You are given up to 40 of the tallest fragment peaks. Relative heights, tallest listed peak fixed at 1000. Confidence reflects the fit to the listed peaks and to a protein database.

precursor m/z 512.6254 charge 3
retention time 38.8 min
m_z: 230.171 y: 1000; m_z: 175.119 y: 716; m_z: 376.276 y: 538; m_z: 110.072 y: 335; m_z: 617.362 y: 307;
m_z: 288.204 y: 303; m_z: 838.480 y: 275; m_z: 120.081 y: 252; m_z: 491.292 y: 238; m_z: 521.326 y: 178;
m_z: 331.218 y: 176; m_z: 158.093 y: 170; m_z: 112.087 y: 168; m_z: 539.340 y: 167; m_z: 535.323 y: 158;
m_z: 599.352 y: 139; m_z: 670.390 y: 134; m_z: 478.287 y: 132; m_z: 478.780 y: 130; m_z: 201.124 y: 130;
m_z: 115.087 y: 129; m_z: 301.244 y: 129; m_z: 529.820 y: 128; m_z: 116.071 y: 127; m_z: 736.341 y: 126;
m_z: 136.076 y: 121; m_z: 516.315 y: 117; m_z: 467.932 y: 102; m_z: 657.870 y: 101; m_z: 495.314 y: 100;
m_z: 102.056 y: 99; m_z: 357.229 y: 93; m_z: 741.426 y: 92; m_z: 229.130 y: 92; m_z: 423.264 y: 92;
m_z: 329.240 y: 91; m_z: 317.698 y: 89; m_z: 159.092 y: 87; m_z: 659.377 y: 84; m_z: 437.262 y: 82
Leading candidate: [+229.1629]-TFRPAAM[+15.9949]LVER
Estimated probability: 0.99
Molecular formula: C65[13C]4H115N18[15N]O18S
Calculated monoisotopic mass: 1534.8493 Da
Matched intensity: 54%
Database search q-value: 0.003
Protein: Laminin subunit beta-2 (Lamb2, Q61292)
Species: Mus musculus
Measured neutral mass: 1534.854 Da
Fragment ions: 102.056: immonium E, 112.087: immonium R-NH3, 120.081: immonium F, 158.093: y1-NH3, 175.119: y1, 230.171: tag ion, 317.698: b3(2+), 331.218: b1, 437.262: b6(2+), 478.287: b2, 491.292: prec-CH4SO(3+), 516.315: y4, 599.352: y5-CH4SO, 617.362: b3-NH3, 670.390: y6-CH4SO, 741.426: y7-CH4SO, 838.480: y8-CH4SO

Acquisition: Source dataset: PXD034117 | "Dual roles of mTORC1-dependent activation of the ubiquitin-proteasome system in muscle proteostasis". Origin (species): Mus musculus. Sample details: material: skeletal muscle. The proteins were cleaved with trypsin. Note that the instrument was Q Exactive HF.